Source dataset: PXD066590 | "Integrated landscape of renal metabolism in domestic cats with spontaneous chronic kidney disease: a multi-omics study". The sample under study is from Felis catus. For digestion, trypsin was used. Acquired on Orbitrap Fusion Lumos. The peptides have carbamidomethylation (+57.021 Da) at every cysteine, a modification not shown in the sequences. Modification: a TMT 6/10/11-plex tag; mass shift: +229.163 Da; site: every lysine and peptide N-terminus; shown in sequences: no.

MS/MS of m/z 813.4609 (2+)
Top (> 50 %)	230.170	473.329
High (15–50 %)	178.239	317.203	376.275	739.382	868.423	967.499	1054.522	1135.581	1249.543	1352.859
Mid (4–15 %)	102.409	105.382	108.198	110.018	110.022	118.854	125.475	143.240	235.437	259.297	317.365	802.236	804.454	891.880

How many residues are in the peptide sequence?
Its length is 11 residues.

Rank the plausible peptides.
STYSAEVSVPK - 99%

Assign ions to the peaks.
376.275: y1 +K; 473.329: y2 +P; 317.203: b1 +S; 739.382: b5; 868.423: b6 +E; 967.499: b7 +V; 1054.522: b8 +S; 1135.581: b9-H2O; 804.454: precursor-H2O²⁺; 230.170: whole tag

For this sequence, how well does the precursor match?
The error is -0.3 ppm relative to the theoretical m/z of 813.4612.